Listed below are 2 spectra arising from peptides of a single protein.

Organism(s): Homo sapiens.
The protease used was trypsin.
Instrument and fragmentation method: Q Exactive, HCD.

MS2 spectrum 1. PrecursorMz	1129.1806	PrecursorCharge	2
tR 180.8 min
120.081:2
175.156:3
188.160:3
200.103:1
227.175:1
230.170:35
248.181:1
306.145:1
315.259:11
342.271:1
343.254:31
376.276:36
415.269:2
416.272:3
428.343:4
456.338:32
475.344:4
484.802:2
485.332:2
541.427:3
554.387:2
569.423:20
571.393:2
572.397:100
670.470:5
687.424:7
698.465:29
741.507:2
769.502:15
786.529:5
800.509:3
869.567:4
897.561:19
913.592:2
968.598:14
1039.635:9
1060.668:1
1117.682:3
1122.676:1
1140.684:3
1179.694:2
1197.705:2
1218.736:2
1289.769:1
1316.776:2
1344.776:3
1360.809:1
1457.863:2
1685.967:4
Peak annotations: [(376.276, "y1 +K(+229.16)"), (475.344, "y2 +V"), (572.397, "y3 +P"), (687.424, "y4 +D"), (800.509, "y5 +L"), (913.592, "y6 +L"), (1060.668, "y7 +F"), (1117.682, "y8 +G"), (1218.736, "y9 +T"), (1289.769, "y10 +A"), (1360.809, "y11 +A"), (343.254, "b1 +(+229.16)-L"), (456.338, "b2 +L"), (569.423, "b3 +L"), (698.465, "b4 +E"), (769.502, "b5 +A"), (897.561, "b6 +Q"), (968.598, "b7 +A"), (1039.635, "b8 +A"), (1140.684, "b9 +T"), (1197.705, "b10 +G"), (1344.776, "b11 +F"), (1457.863, "b12 +L"), (1685.967, "b14 +LD"), (554.387, "y3-H2O"), (1122.676, "b9-H2O"), (1179.694, "b10-H2O"), (315.259, "a1"), (428.343, "a2"), (541.427, "a3"), (670.470, "a4"), (741.507, "a5"), (869.567, "a6"), (1316.776, "a11"), (200.103, "internal-AQ"), (227.175, "internal-LL"), (306.145, "internal-TGF"), (120.081, "imm(F)"), (230.170, "whole tag")]
Top candidate: (+229.16)-LLLEAQAATGFLLDPVK(+229.16) 0.99

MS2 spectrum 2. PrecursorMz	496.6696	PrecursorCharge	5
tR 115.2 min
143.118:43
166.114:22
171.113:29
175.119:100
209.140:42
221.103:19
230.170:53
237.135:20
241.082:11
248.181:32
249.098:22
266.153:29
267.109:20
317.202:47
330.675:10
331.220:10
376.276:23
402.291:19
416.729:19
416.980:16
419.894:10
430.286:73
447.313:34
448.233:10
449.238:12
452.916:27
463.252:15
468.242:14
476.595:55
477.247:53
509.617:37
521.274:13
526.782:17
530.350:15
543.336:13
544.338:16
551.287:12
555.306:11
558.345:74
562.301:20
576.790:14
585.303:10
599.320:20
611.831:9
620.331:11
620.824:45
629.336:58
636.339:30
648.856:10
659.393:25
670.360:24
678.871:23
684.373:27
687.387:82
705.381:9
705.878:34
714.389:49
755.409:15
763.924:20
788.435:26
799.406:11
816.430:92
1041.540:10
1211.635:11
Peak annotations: [(175.119, "y1 +R"), (331.220, "y2 +R"), (166.114, "y2++"), (266.153, "y4++ +AE"), (330.675, "y5++ +E"), (629.336, "y10++"), (419.894, "y10+++"), (678.871, "y11++ +V"), (452.916, "y11+++"), (714.389, "y12++ +A"), (476.595, "y12+++"), (763.924, "y13++ +V"), (509.617, "y13+++"), (555.306, "y14+++ +H"), (317.202, "b1 +(+229.16)-S"), (430.286, "b2 +L"), (558.345, "b3 +Q"), (687.387, "b4 +E"), (816.430, "b5 +E"), (477.247, "b6++ +H"), (526.782, "b7++ +V"), (562.301, "b8++ +A"), (611.831, "b9++ +V"), (1041.540, "y8-NH3"), (521.274, "y8-NH3++"), (585.303, "y9-NH3++"), (620.331, "y10-H2O++"), (620.824, "y10-NH3++"), (705.381, "y12-H2O++"), (705.878, "y12-NH3++"), (755.409, "y13-NH3++"), (670.360, "b4-NH3"), (799.406, "b5-NH3"), (468.242, "b6-H2O++"), (402.291, "a2"), (530.350, "a3"), (659.393, "a4"), (788.435, "a5"), (143.118, "internal-VA-CO"), (171.113, "internal-VA"), (209.140, "internal-HV-CO"), (237.135, "internal-HV"), (249.098, "internal-EH-H2O"), (267.109, "internal-EH"), (230.170, "whole tag")]
Top candidate: (+229.16)-SLQEEHVAVAQLREEAERR 0.99

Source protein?
Plectin (PLEC, Q15149).